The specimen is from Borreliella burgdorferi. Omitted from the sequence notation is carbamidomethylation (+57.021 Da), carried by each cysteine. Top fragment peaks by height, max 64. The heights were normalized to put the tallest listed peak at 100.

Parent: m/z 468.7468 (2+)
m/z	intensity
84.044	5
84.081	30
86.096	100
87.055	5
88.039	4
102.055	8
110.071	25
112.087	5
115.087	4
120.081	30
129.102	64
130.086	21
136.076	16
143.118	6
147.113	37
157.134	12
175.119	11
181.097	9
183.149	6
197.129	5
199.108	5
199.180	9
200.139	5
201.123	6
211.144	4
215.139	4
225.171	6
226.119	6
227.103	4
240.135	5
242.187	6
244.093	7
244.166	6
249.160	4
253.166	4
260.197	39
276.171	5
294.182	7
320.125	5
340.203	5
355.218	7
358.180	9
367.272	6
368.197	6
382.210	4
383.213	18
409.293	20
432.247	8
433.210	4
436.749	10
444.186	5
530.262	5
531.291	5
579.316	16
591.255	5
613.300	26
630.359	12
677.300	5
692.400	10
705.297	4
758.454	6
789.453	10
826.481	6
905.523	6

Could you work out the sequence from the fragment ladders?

Taking the precursor at m/z 468.7468 with its charge of 2+, we get a neutral mass of 935.479 Da.

Reading the y ions from the C-terminus, with water plus a proton (19.018) as the start:
y1 147.113: +128.095 = K
y2 260.197: +113.084 = L/I
y4 432.247: +172.050 = a mass that would fit D + G
y5 579.316: +147.069 = F
y6 692.400: +113.084 = L/I
y7 789.453: +97.053 = P
Beyond the last y ion, up to the whole peptide (MH+): 147.03 = M(+15.99)

b ladder as read from the N-terminus, with a proton (1.007) as the base:
b? 358.180: +357.173 = a stretch of undetermined residues
b? 677.300: +319.120 = a stretch of undetermined residues
Going from the last b ion to the whole peptide (MH+ minus water): 241.18 = a mass that would fit K + L/I

Result: M(ox)PLF<172.050>LK, incomplete where a mass is shown. L stands for leucine or isoleucine, which have the same mass.

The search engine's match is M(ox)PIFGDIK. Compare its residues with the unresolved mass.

172.050: GD, 172.048 by calculation
Whole peptide: calculated 935.479 Da, measured 935.479.

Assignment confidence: 0.99
What each peak is: 84.081 [K-NH3 immonium] | 86.096 [L/I immonium] | 88.039 [D immonium] | 120.081 [F immonium] | 129.102 [y1-H2O] | 130.086 [y1-NH3] | 147.113 [y1] | 181.097 [b2-CH4SO] | 242.187 [y2-H2O] | 260.197 [y2] | 294.182 [b3-CH4SO] | 320.125 [int FGD] | 358.180 [b3] | 432.247 [y4] | 433.210 [int IFGD] | 436.749 [p-CH4SO++] | 530.262 [int PIFGD] | 579.316 [y5] | 613.300 [b6-CH4SO] | 677.300 [b6] | 692.400 [y6] | 789.453 [y7]